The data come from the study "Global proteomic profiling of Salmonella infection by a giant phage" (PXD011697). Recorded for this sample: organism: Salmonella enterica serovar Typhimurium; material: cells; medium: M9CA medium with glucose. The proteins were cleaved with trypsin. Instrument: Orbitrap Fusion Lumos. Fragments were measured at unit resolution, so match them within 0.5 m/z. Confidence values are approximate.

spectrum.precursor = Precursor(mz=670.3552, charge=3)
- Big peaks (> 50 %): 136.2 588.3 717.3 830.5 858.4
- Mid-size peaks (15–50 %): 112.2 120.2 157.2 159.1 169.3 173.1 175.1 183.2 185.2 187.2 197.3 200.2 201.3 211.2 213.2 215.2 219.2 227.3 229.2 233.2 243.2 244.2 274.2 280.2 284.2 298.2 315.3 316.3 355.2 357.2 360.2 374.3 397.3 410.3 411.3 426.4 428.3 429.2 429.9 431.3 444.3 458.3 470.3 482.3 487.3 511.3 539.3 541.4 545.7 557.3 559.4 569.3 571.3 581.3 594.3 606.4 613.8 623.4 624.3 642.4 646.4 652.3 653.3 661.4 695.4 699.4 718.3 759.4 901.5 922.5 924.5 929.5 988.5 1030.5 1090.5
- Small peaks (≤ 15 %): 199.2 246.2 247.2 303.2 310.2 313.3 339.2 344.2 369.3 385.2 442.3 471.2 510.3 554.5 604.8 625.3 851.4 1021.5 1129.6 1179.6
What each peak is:
717.3 y6
588.3 y5
830.5 y7
858.4 b8
136.2 imm Y
374.3 y3
759.4 b7
557.3 b5-H2O
175.1 y1
274.2 b2
571.3 y5-NH3
429.9 b8++
487.3 y4
511.3 b9++
901.5 y8
357.2 b3-H2O or y3-NH3
699.4 y6-H2O
429.2 b4-NH3
646.4 b6
159.1 a1
718.3 y6 isotope
988.5 y9
470.3 y4-NH3
1179.6 b11
303.2 y2
1021.5 b9
Best hit: K[Carboxymethyl]STAEAIVYSALETLAQR [medium]